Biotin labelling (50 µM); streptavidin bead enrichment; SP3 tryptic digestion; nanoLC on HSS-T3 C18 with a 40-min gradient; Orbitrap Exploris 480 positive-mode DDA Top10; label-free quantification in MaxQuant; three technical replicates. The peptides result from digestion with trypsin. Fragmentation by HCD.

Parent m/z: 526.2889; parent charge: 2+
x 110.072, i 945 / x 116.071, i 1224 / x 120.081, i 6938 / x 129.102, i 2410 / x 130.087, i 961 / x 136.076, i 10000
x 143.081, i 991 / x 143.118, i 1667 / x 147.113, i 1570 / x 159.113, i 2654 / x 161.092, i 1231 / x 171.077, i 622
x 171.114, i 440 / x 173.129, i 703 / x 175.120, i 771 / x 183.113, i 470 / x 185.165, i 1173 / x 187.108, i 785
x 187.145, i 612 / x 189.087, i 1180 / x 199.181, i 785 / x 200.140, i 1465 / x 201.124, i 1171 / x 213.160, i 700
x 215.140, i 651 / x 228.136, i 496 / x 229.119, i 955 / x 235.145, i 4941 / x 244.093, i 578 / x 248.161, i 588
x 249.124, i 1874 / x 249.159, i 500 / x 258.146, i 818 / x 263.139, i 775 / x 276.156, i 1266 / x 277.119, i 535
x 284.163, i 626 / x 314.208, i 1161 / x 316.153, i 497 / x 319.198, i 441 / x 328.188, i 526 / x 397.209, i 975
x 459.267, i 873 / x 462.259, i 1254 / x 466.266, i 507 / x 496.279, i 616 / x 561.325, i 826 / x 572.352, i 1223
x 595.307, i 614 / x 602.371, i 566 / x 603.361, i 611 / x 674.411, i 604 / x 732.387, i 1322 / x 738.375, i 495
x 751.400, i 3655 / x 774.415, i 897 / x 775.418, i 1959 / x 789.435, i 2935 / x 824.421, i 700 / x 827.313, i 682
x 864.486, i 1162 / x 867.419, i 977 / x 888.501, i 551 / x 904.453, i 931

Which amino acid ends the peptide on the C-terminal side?
That is lysine (K).

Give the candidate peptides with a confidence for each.
YVDIVSVEK
Reliability: secure, 99%

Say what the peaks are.
129.102 y1-H2O, 130.087 y1-NH3, 136.076 imm(Y), 147.113 y1, 235.145 a2, 258.146 y2-H2O, 263.139 b2, 276.156 y2, 316.153 internal-SVE, 328.188 internal-VDI, 462.259 y4, 561.325 y5, 674.411 y6, 789.435 y7, 888.501 y8